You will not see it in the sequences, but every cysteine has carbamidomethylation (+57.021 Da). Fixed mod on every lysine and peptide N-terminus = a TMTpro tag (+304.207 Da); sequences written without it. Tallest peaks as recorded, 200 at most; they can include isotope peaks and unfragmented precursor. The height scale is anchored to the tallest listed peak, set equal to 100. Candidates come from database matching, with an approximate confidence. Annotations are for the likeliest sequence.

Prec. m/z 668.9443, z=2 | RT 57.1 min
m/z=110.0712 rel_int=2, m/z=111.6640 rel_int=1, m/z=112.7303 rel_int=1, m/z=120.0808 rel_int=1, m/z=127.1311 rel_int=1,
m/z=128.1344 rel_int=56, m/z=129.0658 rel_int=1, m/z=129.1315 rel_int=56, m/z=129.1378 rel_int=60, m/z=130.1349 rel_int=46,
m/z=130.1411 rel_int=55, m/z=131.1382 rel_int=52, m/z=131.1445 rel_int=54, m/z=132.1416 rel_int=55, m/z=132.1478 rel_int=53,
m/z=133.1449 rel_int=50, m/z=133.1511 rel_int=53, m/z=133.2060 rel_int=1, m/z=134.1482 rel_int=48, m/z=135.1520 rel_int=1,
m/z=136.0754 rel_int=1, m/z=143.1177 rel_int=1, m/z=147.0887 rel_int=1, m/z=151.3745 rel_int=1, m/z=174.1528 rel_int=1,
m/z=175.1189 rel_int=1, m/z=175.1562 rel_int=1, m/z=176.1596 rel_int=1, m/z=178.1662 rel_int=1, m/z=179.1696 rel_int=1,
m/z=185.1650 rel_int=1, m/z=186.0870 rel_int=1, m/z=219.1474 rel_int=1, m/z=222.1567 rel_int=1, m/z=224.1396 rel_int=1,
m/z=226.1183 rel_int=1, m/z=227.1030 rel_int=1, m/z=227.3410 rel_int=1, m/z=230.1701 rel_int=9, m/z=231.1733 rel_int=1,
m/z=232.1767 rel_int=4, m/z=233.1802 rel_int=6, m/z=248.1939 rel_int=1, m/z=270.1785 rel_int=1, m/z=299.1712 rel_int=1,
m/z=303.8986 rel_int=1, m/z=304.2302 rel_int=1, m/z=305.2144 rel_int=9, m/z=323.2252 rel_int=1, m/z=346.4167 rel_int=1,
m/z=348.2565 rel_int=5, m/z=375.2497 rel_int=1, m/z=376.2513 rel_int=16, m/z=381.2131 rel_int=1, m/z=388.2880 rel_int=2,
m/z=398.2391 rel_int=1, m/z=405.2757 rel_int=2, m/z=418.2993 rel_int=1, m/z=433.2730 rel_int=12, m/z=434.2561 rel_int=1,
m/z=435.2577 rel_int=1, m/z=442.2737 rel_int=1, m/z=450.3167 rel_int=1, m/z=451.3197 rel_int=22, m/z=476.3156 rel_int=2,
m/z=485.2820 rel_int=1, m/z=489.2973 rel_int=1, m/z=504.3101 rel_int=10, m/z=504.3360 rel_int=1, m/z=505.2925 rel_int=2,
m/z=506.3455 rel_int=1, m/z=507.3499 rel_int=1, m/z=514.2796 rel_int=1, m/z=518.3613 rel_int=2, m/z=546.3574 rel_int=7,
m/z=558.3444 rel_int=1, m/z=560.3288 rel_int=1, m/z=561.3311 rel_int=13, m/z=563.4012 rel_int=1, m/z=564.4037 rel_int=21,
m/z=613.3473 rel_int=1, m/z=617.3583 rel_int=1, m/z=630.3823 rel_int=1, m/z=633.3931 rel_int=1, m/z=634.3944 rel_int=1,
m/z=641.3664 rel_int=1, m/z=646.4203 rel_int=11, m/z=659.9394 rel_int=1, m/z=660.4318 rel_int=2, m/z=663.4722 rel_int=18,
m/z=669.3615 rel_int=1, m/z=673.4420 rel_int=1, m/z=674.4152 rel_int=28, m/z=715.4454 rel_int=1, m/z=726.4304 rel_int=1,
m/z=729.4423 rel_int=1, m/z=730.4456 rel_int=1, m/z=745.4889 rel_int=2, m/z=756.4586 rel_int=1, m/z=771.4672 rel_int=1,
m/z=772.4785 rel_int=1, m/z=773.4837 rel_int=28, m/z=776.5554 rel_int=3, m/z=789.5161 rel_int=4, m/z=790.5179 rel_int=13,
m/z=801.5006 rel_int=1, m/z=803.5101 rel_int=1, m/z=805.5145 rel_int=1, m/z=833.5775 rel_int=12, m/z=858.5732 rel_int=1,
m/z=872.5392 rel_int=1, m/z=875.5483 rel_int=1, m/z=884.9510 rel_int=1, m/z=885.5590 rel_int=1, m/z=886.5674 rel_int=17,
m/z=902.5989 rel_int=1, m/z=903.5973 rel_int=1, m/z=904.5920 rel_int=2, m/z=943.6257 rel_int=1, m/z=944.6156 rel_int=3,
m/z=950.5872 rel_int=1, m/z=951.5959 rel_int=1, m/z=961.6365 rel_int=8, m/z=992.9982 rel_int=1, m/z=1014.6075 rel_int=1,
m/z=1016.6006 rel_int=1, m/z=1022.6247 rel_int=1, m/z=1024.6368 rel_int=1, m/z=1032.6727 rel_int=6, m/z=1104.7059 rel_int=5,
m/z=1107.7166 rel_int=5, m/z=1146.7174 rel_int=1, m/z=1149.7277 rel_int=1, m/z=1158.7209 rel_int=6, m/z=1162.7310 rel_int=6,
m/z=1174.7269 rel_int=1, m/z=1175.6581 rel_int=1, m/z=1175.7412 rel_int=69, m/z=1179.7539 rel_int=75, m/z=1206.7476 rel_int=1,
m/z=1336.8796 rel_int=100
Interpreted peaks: precursor 1336.8796, reporter ion 129.1378, reporter ion 129.1315, reporter ion 128.1344, reporter ion 130.1411, reporter ion 132.1416, reporter ion 131.1445, reporter ion 132.1478, reporter ion 133.1511, reporter ion 131.1382, reporter ion 133.1449, reporter ion 134.1482, reporter ion 130.1349, b5 773.4837, b4 674.4152, y1 451.3197, y2 564.4037, y3 663.4722, b6 886.5674, b1 376.2513, b3 561.3311, y5 833.5775, a4 646.4203, b2 504.3101, intact tag 305.2144, y6 961.6365, a1 348.2565, y4 776.5554, y6-NH3 944.6156, a5 745.4889, precursor-NH3++ 660.4318, a2 476.3156, int QGI 299.1712, a6 858.5732, precursor-H2O++ 659.9394, int GIV 270.1785, int QGIV 398.2391, reporter ion 127.1311, b5-NH3 756.4586, reporter ion 135.1520
Hits:
1. AQGIVLK	99%
Monoisotopic mass: 1335.8735 Da
Mass error: +0.4 ppm
Share of listed intensity explained: 77%
Bond coverage: 6 of 6
Taxon: Rattus norvegicus
Order taken from the database: none

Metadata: Organism(s): Rattus norvegicus. enzyme=trypsin. The mass spectrometer used for acquisition was Q Exactive HF.